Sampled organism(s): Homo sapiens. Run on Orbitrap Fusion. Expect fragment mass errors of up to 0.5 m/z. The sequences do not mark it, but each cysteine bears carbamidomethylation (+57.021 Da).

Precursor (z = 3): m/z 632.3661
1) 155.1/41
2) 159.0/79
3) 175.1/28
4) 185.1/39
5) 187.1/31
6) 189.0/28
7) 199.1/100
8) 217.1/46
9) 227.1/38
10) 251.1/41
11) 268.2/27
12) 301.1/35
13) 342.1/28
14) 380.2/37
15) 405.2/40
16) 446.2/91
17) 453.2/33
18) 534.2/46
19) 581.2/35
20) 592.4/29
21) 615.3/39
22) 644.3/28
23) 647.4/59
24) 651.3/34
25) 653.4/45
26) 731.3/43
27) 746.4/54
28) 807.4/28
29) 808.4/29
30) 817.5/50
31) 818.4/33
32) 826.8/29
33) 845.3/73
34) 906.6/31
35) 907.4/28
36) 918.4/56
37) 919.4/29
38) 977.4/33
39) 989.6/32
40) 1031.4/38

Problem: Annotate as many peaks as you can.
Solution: y1 155.1, y2 268.2, y3 405.2, y4 534.2, y5 647.4, y6 746.4, y7 817.5, y8 918.4, y9 989.6, b2 227.1, b3 342.1, b5 592.4, b7 807.4, b8 906.6, b9 977.4, b16^3 581.2, a2 199.1, y7 iso1 818.4, y8 iso1 919.4

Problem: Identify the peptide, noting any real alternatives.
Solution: {"LIDLHTNVATAVLEHIK[Label:13C(6)15N(2)]": 0.99}

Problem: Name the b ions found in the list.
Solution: b2, b3, b5, b7, b8, b9 and b16.

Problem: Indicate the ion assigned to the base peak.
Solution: m/z 199.1 is identified as a2, representing the first 2 residues (LI), charge 1+, minus CO.

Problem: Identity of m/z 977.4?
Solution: m/z 977.4: b9, the first 9 residues (LIDLHTNVA), charge 1+.

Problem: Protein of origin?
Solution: Sec1 family domain-containing protein 1 (SCFD1, Q8WVM8), residues 398 to 414.